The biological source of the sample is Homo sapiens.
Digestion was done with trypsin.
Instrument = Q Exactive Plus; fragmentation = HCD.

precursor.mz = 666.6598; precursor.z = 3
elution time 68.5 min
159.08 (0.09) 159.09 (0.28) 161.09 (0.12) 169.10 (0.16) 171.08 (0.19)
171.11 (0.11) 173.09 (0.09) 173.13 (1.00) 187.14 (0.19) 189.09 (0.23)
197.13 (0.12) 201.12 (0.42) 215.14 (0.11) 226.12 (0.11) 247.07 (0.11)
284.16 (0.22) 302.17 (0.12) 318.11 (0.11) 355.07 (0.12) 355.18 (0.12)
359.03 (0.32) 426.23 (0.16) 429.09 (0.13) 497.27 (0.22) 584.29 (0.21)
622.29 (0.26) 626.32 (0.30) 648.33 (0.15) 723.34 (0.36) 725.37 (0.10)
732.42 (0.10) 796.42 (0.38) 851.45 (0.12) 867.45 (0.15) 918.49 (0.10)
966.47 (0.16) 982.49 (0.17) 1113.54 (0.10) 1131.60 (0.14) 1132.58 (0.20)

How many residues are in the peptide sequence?
19 residues in total.

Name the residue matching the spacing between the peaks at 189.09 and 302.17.
A difference of 113.08 is observed; it matches leucine or isoleucine (L/I), residue mass 113.08.

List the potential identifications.
1. TSLPAWSAAMDAGLEAM(ox)QK(+4), 0.99

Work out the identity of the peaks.
imm W = 159.09 | a2+ = 161.09 | b2-H2O+ = 171.08 | b2+ = 189.09 | b3-H2O+ = 284.16 | b3+ = 302.17 | int AMD = 318.11 | int PAW = 355.18 | y3+ = 426.23 | y4+ = 497.27 | y5+ = 626.32 | b7-H2O+ = 725.37 | y7-CH4SO+ = 732.42 | y7+ = 796.42 | y8+ = 867.45 | y9-CH4SO+ = 918.49 | y9+ = 982.49 | y10+ = 1113.54